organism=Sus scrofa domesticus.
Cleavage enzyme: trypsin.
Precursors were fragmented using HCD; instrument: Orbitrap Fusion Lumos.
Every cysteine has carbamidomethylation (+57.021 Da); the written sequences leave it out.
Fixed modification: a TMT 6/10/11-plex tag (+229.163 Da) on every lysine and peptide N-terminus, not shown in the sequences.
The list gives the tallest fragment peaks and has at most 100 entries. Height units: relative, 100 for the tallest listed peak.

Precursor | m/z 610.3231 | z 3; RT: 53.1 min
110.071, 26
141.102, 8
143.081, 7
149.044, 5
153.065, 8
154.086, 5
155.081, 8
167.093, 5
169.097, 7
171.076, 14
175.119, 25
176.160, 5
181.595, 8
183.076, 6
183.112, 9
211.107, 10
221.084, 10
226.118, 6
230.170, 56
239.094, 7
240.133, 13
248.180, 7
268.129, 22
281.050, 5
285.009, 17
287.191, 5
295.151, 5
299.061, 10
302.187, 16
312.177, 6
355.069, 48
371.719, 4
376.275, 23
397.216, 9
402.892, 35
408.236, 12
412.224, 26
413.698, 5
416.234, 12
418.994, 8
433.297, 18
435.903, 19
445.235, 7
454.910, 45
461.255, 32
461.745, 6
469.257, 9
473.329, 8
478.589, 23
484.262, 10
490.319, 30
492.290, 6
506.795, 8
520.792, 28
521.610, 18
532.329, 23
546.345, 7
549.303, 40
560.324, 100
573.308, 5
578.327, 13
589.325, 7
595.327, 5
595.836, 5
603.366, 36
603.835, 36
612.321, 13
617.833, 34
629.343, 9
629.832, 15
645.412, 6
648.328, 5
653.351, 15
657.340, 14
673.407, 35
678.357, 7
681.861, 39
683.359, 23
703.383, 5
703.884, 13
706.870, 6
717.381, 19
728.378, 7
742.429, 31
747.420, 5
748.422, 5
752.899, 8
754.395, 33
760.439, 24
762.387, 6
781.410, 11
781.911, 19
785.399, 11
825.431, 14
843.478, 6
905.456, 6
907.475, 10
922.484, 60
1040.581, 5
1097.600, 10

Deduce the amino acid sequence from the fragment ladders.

In neutral form, the 3+ precursor at m/z 610.3231 has a mass of 1827.947 Da.

y fragments, read from the C-terminus, starting with one water and one proton (19.018):
y1 175.119: +156.101 = R
y2 312.177: +137.058 = H
y4 484.262: +172.085 = perhaps A + T (order unknown)
y5 612.321: +128.059 = Q
y6 683.359: +71.038 = A
y7 754.395: +71.036 = A
y8 825.431: +71.036 = A
y9 922.484: +97.053 = P
How far from the last y ion to MH+? 906.47 = a gap, not read here

b series read N-terminus first; origin at a proton (1.007):
b 461.255: +460.248 = perhaps A + C(+57.02), after taking off the terminal +229.16 (order unknown)
b 560.324: +99.069 = V
b 673.407: +113.083 = L/I
b 760.439: +87.032 = S
b 907.475: +147.036 = M(+15.99)

What the steps support is [gap 460.248]VLSM[+15.9949]PAAAQ[gap 172.085]HR; they leave the rest open. Any L could be I.

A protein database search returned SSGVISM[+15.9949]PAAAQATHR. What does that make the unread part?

[+229.1629]-SSG weighs 460.248, for the gap of 460.248.
AT weighs 172.085, for the gap of 172.085.
Peptide mass: 1827.946 Da (calculated).

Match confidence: firm
Peak labels: 175.119 is y1 +R; 312.177 is y2 +H; 484.262 is y4 +AT; 612.321 is y5 +Q; 683.359 is y6 +A; 754.395 is y7 +A; 825.431 is y8 +A; 922.484 is y9 +P; 461.745 is y9++; 461.255 is b3 +SSG; 560.324 is b4 +V; 673.407 is b5 +I; 760.439 is b6 +S; 907.475 is b7 +M[+15.9949]; 295.151 is y2-NH3; 905.456 is y9-NH3; 742.429 is b6-H2O; 843.478 is b7-CH4SO; 532.329 is a4; 645.412 is a5; 240.133 is internal-PAA; 110.071 is imm. H; 230.170 is tag ion